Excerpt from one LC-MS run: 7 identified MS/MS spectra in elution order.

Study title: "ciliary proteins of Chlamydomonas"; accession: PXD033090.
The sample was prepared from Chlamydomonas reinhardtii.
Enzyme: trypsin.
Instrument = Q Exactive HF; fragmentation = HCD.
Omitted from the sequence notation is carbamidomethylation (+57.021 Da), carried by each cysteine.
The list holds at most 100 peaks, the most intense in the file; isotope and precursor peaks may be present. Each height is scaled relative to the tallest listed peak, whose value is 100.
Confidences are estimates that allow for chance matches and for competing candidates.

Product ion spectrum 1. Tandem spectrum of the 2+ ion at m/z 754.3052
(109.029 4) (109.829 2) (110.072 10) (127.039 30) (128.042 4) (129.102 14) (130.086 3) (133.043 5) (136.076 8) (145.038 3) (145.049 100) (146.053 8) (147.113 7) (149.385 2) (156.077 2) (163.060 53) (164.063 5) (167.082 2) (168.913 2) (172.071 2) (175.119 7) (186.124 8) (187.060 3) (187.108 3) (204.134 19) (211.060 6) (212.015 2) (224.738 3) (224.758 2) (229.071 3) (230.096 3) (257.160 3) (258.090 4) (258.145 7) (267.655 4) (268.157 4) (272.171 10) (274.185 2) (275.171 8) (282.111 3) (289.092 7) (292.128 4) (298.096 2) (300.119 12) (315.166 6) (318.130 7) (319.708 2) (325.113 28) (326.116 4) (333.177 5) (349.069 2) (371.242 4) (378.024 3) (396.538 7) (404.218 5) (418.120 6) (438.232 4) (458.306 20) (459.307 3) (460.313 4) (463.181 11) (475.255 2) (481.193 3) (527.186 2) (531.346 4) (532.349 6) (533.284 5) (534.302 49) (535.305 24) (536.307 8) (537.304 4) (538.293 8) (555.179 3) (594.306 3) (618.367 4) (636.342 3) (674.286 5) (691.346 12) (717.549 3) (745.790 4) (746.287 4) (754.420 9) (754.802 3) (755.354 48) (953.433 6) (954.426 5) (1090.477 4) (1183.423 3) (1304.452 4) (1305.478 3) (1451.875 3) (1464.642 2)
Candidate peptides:
- CPCHGSQYNAEGK: 99%
PTMs: only the fixed ones | Theoretical neutral mass: 1506.5980 Da | Mass error: -1.4 ppm | Order not fixed by the main ion series: G5-N9
Explained peaks: 110.072 -> imm. H | 129.102 -> y1-H2O | 130.086 -> y1-NH3 | 133.043 -> a1 | 136.076 -> imm. Y | 147.113 -> y1 | 186.124 -> y2-H2O | 187.108 -> y2-NH3 | 204.134 -> y2 | 230.096 -> a2 | 258.090 -> b2 | 315.166 -> y3-H2O | 333.177 -> y3 | 404.218 -> y4 | 418.120 -> b3 | 527.186 -> a4 | 555.179 -> b4 | 674.286 -> y12++ | 745.790 -> precursor-NH3++ | 746.287 -> precursor-NH3++ M+1 | 953.433 -> y9 | 1090.477 -> y10

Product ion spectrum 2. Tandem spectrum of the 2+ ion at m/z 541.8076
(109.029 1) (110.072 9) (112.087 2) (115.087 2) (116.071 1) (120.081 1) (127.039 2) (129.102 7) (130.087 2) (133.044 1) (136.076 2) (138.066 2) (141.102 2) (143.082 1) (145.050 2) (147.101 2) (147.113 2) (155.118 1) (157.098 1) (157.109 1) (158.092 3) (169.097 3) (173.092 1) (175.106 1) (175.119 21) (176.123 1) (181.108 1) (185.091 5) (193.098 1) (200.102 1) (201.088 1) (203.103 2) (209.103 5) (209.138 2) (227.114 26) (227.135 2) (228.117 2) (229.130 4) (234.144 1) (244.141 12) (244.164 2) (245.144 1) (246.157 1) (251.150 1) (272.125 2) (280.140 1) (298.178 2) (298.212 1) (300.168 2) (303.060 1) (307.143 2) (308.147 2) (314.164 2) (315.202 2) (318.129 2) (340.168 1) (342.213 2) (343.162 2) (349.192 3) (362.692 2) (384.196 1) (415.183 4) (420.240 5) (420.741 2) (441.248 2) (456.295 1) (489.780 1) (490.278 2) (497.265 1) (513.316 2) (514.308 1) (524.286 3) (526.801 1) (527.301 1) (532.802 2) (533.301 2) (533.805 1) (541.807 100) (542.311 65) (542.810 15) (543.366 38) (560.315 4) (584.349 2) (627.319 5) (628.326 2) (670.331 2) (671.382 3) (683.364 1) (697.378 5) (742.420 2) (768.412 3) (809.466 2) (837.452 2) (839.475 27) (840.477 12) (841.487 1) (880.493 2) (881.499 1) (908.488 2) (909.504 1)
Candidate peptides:
- SRPASAGPIAR: 99%
PTMs: none | Theoretical neutral mass: 1081.5992 Da | Mass error: +1.3 ppm | Order not fixed by the main ion series: S1-R2
Explained peaks: 112.087 -> imm. R-NH3 | 141.102 -> int. PA-CO | 157.109 -> y1-H2O | 158.092 -> y1-NH3 | 169.097 -> int. PA | 175.119 -> y1 | 176.123 -> y1 M+1 | 227.114 -> b2-NH3 | 228.117 -> b2-NH3 M+1 | 229.130 -> y2-NH3 | 244.141 -> b2 | 245.144 -> b2 M+1 | 246.157 -> y2 | 314.164 -> b7++ | 342.213 -> y3-NH3 | 362.692 -> b8++ | 420.240 -> y9++ | 420.741 -> y9++ M+1 | 456.295 -> y4 | 489.780 -> y10-NH3++ | 513.316 -> y5 | 532.802 -> precursor-H2O++ | 533.301 -> precursor-NH3++ | 533.805 -> precursor-NH3++ M+1 | 541.807 -> precursor++ | 542.311 -> precursor++ M+1 | 542.810 -> precursor++ M+2 | 584.349 -> y6 | 627.319 -> b7 | 628.326 -> b7 M+1 | 671.382 -> y7 | 742.420 -> y8 | 809.466 -> a9 | 837.452 -> b9 | 839.475 -> y9 | 840.477 -> y9 M+1 | 841.487 -> y9 M+2 | 908.488 -> b10

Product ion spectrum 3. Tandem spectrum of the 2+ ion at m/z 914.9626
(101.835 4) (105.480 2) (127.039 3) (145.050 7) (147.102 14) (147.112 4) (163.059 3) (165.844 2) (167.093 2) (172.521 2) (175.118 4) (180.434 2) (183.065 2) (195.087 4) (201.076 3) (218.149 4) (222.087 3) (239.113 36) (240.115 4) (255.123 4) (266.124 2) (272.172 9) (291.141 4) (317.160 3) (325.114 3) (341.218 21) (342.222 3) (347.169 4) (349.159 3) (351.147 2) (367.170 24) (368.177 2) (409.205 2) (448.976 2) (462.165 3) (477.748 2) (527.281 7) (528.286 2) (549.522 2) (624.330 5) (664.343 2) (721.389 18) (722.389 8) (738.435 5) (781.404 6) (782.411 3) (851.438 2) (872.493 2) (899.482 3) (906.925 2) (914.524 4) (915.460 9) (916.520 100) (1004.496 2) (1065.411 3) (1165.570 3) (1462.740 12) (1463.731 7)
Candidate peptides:
- THQPTVASQASPPPPDAK: 90%
PTMs: none | Theoretical neutral mass: 1827.9115 Da | Mass error: -0.5 ppm | Order not fixed by the main ion series: T1-H2, P4-V6, A7-S11, P14-D16
Explained peaks: 147.112 -> y1 | 218.149 -> y2 | 239.113 -> b2 | 240.115 -> b2 M+1 | 266.124 -> int. HQ | 349.159 -> b3-H2O | 367.170 -> b3 | 368.177 -> b3 M+1 | 527.281 -> y5 | 528.286 -> y5 M+1 | 624.330 -> y6 | 664.343 -> b6 | 721.389 -> y7 | 722.389 -> y7 M+1 | 1004.496 -> b10-NH3 | 1165.570 -> y12 | 1462.740 -> y15 | 1463.731 -> y15 M+1

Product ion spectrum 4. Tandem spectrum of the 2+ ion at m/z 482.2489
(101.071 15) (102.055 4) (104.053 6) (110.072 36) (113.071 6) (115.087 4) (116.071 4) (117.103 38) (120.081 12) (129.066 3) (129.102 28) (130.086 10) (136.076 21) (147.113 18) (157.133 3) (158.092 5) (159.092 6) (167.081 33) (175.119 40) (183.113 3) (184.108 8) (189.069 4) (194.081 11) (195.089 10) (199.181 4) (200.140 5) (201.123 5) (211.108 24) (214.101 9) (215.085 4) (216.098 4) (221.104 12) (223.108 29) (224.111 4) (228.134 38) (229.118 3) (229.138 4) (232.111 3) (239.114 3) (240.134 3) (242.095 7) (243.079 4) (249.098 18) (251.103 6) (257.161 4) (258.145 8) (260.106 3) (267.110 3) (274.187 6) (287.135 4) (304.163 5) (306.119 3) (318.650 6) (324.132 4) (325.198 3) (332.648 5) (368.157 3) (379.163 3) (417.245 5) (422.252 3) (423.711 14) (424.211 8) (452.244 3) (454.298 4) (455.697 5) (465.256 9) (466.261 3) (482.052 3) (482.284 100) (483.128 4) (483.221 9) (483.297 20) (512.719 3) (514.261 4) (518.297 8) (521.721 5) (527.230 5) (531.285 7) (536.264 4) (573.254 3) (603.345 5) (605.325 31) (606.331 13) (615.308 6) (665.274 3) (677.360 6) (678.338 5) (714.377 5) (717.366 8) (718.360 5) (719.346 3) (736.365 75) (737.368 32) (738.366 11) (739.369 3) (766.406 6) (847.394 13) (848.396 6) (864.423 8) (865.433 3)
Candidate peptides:
- VQMSTLER: 99%
PTMs: none | Theoretical neutral mass: 962.4855 Da | Mass error: -2.4 ppm | Order not fixed by the main ion series: none
Explained peaks: 101.071 -> imm. Q | 102.055 -> imm. E | 104.053 -> imm. M | 158.092 -> y1-NH3 | 175.119 -> y1 | 200.140 -> a2 | 211.108 -> b2-NH3 | 228.134 -> b2 | 229.138 -> b2 M+1 | 287.135 -> y2-NH3 | 304.163 -> y2 | 417.245 -> y3 | 423.711 -> y7-H2O++ | 424.211 -> y7-H2O++ M+1 | 518.297 -> y4 | 605.325 -> y5 | 606.331 -> y5 M+1 | 718.360 -> y6-H2O | 719.346 -> y6-NH3 | 736.365 -> y6 | 737.368 -> y6 M+1 | 738.366 -> y6 M+2 | 739.369 -> y6 M+3 | 847.394 -> y7-NH3 | 848.396 -> y7-NH3 M+1 | 864.423 -> y7 | 865.433 -> y7 M+1

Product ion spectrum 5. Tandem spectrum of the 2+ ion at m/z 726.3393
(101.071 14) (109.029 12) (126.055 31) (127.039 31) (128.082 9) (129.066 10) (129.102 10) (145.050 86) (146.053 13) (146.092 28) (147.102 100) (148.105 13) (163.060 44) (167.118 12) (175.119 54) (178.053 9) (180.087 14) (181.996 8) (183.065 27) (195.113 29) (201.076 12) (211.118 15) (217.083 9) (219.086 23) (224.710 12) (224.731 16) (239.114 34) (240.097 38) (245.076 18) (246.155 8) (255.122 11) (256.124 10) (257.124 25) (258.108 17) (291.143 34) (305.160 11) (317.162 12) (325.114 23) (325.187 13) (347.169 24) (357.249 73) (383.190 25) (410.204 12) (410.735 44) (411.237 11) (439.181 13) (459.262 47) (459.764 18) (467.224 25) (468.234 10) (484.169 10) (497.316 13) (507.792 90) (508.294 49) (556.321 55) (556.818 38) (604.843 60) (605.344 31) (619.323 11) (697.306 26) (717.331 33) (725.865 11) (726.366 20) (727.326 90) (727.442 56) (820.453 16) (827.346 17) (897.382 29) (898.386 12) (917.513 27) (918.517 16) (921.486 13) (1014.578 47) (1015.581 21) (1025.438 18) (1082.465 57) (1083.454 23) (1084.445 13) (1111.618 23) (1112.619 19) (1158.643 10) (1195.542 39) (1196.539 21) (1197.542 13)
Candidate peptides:
- QQLGGAAEYCQAR: 99%
PTMs: only the fixed ones | Theoretical neutral mass: 1450.6623 Da | Mass error: +1.2 ppm | Order not fixed by the main ion series: G5-A6, A7-E8, Y9-Q11
Explained peaks: 101.071 -> a1 | 175.119 -> y1 | 239.114 -> b2-H2O | 240.097 -> b2-NH3 | 246.155 -> y2 | 257.124 -> b2 | 410.204 -> b4-NH3 | 467.224 -> b5-NH3 | 697.306 -> y5 | 717.331 -> precursor-H2O++ | 897.382 -> y7 | 898.386 -> y7 M+1 | 1025.438 -> y9 | 1082.465 -> y10 | 1195.542 -> y11 | 1196.539 -> y11 M+1 | 1197.542 -> y11 M+2
Apparently also in the isolation window: DEPPPPPPEPPKR/2 at m/z 726.88, with 245.076 -> b2 | 439.181 -> b4 | 497.316 -> y4 | 917.513 -> y8 | 1111.618 -> y10

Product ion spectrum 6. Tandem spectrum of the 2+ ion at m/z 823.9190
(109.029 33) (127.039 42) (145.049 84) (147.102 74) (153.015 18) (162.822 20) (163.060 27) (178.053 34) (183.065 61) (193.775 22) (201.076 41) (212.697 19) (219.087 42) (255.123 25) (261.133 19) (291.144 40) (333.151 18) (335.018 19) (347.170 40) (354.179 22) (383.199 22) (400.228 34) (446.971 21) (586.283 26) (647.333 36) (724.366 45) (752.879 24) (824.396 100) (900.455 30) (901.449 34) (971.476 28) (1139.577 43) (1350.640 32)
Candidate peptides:
- AAGPGPGPAAGSVAGEPQR: 90%
PTMs: none | Theoretical neutral mass: 1645.8172 Da | Mass error: +3.8 ppm | Order not fixed by the main ion series: P4-G5, P6-G7, P8-A9, G11-A14, G15-E16, P17-R19
Explained peaks: 354.179 -> b5 | 383.199 -> y3-NH3 | 400.228 -> y3 | 586.283 -> y5 | 647.333 -> y14++ | 724.366 -> y16++ | 752.879 -> y17++ | 900.455 -> y9 | 971.476 -> y10 | 1139.577 -> y12

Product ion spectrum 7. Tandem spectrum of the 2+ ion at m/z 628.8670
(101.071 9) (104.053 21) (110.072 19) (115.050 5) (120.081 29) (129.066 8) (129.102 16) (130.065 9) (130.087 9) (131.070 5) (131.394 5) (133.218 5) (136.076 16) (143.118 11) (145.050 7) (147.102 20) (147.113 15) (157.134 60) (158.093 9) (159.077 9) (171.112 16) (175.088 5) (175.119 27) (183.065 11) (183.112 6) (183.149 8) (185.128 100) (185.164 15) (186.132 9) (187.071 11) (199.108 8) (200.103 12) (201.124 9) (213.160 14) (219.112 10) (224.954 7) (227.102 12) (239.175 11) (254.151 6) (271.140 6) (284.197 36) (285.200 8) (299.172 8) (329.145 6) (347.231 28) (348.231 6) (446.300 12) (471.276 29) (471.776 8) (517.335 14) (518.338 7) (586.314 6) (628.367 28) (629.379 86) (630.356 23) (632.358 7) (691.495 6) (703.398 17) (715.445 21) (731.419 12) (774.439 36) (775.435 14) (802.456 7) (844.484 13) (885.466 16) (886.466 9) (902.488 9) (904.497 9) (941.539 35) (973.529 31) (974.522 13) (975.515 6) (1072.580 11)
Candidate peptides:
- ALVAQAADAVSLK: 99%
PTMs: none | Theoretical neutral mass: 1255.7136 Da | Mass error: +4.6 ppm | Order not fixed by the main ion series: A1-L2, S11-L12
Explained peaks: 101.071 -> imm. Q | 129.102 -> y1-H2O | 130.087 -> y1-NH3 | 143.118 -> int. VA-CO | 147.113 -> y1 | 157.134 -> a2 | 159.077 -> int. AD-CO | 171.112 -> int. VA | 183.112 -> int. SL-H2O | 185.128 -> b2 | 185.164 -> int. LV-CO | 186.132 -> b2 M+1 | 187.071 -> int. AD | 200.103 -> int. AQ | 201.124 -> int. SL | 213.160 -> int. LV | 271.140 -> int. AQA | 284.197 -> b3 | 285.200 -> b3 M+1 | 299.172 -> int. VAQ | 329.145 -> int. AADA | 347.231 -> y3 | 348.231 -> y3 M+1 | 446.300 -> y4 | 517.335 -> y5 | 518.338 -> y5 M+1 | 632.358 -> y6 | 703.398 -> y7 | 774.439 -> y8 | 885.466 -> y9-NH3 | 886.466 -> y9-NH3 M+1 | 902.488 -> y9 | 973.529 -> y10 | 1072.580 -> y11